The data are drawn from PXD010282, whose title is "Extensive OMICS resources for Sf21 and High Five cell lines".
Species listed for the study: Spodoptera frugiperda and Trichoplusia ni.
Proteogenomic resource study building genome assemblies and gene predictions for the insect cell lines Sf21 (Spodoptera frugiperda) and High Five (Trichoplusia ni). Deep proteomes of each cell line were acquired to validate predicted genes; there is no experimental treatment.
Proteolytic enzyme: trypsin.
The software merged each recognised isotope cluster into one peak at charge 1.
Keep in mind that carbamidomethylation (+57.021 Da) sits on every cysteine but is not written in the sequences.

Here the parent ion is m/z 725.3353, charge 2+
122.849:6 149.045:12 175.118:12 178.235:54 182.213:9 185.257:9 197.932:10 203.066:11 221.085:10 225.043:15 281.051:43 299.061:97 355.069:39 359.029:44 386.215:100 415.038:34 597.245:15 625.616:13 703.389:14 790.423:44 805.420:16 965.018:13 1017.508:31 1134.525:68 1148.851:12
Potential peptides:
#1 SDIDNDSGFIPNR, almost certain, 99%
Calculated mass: 1448.6532 Da
Mass error: +2.0 ppm
Matched intensity: 34%
Bond coverage: 6 of 12
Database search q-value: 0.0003
Source protein: Calcitonin receptor-like protein 1 isoform X1 (LOC113500840, A0A7E5WA29)
Protein positions: 643-655
Species: Trichoplusia ni
Neutral mass: 1448.656 Da
Annotation:
122.849 6 unknown
149.045 12 unknown
175.118 12 y1
178.235 54 unknown
182.213 9 unknown
185.257 9 unknown
197.932 10 unknown
203.066 11 b2
221.085 10 unknown
225.043 15 unknown
281.051 43 unknown
299.061 97 unknown
355.069 39 unknown
359.029 44 unknown
386.215 100 y3
415.038 34 unknown
597.245 15 unknown
625.616 13 unknown
703.389 14 y6
790.423 44 y7
805.420 16 unknown
965.018 13 unknown
1017.508 31 unknown
1134.525 68 y10
1148.851 12 unknown